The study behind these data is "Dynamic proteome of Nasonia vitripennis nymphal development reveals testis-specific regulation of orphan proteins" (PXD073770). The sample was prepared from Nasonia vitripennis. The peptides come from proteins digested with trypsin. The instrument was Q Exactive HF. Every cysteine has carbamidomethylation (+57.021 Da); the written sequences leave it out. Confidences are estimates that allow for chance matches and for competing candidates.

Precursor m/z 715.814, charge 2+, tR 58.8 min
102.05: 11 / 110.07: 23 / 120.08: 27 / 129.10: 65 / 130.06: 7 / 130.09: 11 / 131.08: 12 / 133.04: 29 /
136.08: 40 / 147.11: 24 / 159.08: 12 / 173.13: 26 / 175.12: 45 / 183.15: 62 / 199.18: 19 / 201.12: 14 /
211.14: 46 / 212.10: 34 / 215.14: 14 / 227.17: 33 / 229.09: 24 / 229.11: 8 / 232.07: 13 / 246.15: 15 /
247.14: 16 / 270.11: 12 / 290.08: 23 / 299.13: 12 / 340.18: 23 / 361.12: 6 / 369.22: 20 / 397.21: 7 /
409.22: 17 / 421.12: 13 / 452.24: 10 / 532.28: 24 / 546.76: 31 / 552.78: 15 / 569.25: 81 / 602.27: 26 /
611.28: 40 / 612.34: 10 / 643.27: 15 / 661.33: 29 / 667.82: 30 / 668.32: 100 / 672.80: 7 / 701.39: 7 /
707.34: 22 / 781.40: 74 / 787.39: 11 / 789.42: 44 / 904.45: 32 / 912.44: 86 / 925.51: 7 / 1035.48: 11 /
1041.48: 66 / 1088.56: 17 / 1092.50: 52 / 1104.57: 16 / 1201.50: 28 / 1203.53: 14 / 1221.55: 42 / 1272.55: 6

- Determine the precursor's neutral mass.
  From (m/z − 1.00728) × 2 we get 1429.613 Da.

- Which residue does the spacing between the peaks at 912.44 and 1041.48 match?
  The distance between the peaks is 129.04, which fits the residue mass of glutamate (E), 129.04.

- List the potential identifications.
  1) ASACEMLVCYAR (prob. 0.99)

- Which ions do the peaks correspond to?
  175.12 -> y1 +R, 246.15 -> y2 +A, 409.22 -> y3 +Y, 569.25 -> y4 +C, 668.32 -> y5 +V, 781.40 -> y6 +L, 912.44 -> y7 +M, 1041.48 -> y8 +E, 1272.55 -> y10 +AC, 159.08 -> b2 +AS, 212.10 -> b3-H2O, 131.08 -> a2, 361.12 -> int ACE, 421.12 -> int CEM, 102.05 -> imm E, 133.04 -> imm C(cam), 136.08 -> imm Y

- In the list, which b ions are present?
  b2.

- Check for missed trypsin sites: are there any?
  None were missed.

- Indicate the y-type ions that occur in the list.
  y1, y2, y3, y4, y5, y6, y7, y8 and y10.

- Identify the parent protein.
  TOG domain-containing protein (100114314, A0A7M7G908), residues 675 to 686.